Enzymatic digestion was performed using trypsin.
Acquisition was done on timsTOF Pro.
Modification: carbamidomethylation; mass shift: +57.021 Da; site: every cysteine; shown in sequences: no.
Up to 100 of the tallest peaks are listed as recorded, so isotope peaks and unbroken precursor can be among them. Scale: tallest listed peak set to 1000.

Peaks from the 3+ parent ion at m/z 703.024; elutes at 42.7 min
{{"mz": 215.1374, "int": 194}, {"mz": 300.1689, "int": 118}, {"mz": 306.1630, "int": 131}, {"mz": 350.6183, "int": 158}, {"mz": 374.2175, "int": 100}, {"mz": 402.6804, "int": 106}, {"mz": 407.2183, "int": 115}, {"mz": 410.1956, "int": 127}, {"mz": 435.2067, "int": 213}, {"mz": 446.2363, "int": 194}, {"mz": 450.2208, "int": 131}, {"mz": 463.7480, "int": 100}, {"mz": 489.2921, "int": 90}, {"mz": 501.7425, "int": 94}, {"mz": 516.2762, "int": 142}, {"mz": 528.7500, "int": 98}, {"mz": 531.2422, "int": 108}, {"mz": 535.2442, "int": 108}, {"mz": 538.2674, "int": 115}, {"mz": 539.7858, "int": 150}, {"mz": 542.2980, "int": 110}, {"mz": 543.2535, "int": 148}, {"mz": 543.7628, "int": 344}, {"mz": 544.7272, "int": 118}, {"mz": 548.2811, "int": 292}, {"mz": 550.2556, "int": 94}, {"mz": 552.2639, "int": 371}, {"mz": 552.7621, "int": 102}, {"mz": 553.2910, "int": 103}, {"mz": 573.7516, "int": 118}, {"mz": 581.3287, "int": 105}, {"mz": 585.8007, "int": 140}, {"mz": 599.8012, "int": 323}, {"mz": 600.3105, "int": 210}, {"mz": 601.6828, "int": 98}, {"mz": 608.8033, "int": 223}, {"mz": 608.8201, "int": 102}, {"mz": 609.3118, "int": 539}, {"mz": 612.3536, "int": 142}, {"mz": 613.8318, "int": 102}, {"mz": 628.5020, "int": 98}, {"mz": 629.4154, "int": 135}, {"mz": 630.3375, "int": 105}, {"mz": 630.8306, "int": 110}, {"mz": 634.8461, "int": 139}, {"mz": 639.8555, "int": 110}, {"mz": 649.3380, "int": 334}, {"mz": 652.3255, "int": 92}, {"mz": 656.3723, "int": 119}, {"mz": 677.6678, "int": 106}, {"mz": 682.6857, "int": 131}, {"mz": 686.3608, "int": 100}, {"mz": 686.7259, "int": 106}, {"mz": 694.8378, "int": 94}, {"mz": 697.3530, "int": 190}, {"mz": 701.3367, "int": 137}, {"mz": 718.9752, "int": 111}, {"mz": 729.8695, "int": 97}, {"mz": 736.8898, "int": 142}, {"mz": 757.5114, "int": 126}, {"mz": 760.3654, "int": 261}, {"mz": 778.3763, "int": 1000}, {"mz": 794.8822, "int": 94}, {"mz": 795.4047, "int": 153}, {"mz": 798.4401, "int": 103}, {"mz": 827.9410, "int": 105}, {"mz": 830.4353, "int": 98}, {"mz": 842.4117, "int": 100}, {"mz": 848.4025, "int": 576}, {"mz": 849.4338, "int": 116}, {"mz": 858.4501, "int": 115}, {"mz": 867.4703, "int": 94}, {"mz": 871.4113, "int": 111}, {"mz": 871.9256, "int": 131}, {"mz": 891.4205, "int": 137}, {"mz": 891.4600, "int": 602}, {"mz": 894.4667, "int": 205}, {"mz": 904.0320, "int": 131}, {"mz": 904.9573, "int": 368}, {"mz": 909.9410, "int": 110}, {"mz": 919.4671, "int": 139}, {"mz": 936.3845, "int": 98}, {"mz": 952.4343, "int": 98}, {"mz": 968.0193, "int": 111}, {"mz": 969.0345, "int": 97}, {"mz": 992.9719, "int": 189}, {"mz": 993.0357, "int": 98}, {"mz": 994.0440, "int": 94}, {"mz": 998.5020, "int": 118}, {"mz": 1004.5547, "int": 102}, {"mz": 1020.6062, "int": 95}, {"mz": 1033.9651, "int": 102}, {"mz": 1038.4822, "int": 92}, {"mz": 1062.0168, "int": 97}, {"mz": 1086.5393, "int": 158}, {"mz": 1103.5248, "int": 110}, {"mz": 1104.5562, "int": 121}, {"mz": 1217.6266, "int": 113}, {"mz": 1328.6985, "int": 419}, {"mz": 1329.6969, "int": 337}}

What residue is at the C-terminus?
Arginine (R)

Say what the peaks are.
* 306.1630 = y2 +MR
* 435.2067 = y3 +E
* 548.2811 = y4 +L
* 649.3380 = y5 +T
* 778.3763 = y6 +E
* 891.4600 = y7 +L
* 446.2363 = y7(2+)
* 1004.5547 = y8 +L
* 553.2910 = y9(2+) +T
* 630.3375 = y11(2+) +PG
* 300.1689 = b2 +LW
* 848.4025 = b7
* 501.7425 = b9(2+) +PG
* 1103.5248 = b10 +T
* 552.2639 = b10(2+)
* 608.8033 = b11(2+) +L
* 729.8695 = b13(2+) +LE
* 760.3654 = y6-18
* 516.2762 = b4-18
* 543.2535 = b10-18(2+)
* 543.7628 = b10-17(2+)
* 599.8012 = b11-18(2+)
* 827.9410 = b15-18(2+)
* 697.3530 = precursor-17(3+)
* 552.7621 = b10(2+)+i

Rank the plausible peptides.
LWPHGQEPGTLLETLEMR (confident, 99%)

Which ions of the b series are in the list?
b2, b7, b9, b10, b11 and b13.

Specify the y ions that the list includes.
y2, y3, y4, y5, y6, y7, y8, y9 and y11.